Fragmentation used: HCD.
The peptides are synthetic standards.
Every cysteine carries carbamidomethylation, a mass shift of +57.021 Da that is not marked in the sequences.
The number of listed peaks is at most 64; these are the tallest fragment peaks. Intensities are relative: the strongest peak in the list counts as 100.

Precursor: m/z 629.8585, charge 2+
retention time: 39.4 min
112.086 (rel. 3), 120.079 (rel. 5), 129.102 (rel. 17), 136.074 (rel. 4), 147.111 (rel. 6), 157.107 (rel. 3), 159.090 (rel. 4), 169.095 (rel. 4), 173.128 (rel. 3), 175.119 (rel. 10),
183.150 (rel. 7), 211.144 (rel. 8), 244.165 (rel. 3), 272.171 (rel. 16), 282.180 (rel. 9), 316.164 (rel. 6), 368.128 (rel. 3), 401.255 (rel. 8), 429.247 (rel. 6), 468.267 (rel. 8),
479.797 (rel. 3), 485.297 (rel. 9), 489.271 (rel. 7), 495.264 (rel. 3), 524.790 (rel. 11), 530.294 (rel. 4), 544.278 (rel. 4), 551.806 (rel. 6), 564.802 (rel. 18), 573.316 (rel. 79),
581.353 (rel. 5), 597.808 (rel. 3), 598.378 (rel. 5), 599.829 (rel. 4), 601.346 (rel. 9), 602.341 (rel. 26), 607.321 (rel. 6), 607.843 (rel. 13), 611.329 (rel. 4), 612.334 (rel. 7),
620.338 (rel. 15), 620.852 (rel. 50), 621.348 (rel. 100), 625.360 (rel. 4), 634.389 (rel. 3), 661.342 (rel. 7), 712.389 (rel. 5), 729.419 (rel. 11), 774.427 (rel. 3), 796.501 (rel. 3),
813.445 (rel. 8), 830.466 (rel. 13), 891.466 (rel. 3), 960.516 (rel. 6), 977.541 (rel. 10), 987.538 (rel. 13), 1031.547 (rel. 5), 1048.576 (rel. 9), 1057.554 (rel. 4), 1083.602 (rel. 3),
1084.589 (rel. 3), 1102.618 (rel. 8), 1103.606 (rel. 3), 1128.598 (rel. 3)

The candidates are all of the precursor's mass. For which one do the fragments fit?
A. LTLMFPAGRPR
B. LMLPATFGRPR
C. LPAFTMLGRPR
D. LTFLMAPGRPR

C

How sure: confident, 99%
Labelled peaks: 175.119 is y1 +R, 272.171 is y2 +P, 485.297 is y4 +GR, 598.378 is y5 +L, 729.419 is y6 +M, 830.466 is y7 +T, 977.541 is y8 +F, 489.271 is y8^2, 1048.576 is y9 +A, 524.790 is y9^2, 573.316 is y10^2 +P, 211.144 is b2 +LP, 282.180 is b3 +A, 429.247 is b4 +F, 530.294 is b5 +T, 661.342 is b6 +M, 774.427 is b7 +L, 987.538 is b9 +GR, 1084.589 is b10 +P, 157.107 is y1-H2O, 468.267 is y4-NH3, 581.353 is y5-NH3, 712.389 is y6-NH3, 960.516 is y8-NH3, 1031.547 is y9-NH3, 1128.598 is y10-NH3, 564.802 is y10-NH3^2, 813.445 is b8-H2O, 183.150 is a2, 401.255 is a4, 620.852 is parent-H2O^2, 621.348 is parent-NH3^2, 169.095 is int. PA, 316.164 is int. PAF, 112.086 is imm R-NH3, 120.079 is imm F